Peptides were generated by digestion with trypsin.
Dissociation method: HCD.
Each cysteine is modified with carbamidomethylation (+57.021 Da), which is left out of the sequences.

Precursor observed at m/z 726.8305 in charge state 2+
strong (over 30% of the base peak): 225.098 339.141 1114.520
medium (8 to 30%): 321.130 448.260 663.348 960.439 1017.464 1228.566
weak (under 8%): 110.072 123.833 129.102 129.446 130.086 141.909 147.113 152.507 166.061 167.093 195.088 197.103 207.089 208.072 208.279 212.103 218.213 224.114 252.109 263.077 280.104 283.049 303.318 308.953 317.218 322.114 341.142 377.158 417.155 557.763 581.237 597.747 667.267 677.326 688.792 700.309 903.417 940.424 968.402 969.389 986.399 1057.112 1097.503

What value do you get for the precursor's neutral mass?
1451.646 Da. Working: subtract the proton mass 1.00728 from the m/z, then multiply by 2.

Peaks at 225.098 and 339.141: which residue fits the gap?
The interval measures 114.043 and matches asparagine (N), residue mass 114.043.

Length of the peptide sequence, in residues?
A total of 14 residues.

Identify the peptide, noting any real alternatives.
SHNPGGPENDMGIK [0.99]

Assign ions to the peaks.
{"110.072": "H immonium", "129.102": "y1-H2O", "130.086": "y1-NH3", "147.113": "y1", "197.103": "a2", "207.089": "b2-H2O", "212.103": "internal NP", "224.114": "internal HN-CO", "225.098": "b2", "252.109": "internal HN", "317.218": "y3", "321.130": "b3-H2O", "322.114": "b3-NH3", "339.141": "b3", "448.260": "y4", "557.763": "y11²⁺", "677.326": "y6", "903.417": "y8", "960.439": "y9", "1017.464": "y10", "1097.503": "y11-NH3", "1114.520": "y11", "1228.566": "y12"}

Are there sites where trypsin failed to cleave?
Zero missed sites.

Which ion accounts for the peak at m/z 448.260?
Assignment for m/z 448.260: y4, i.e. the last 4 residues (MGIK), charge 1+.

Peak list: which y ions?
y1, y3, y4, y6, y8, y9, y10, y11 and y12.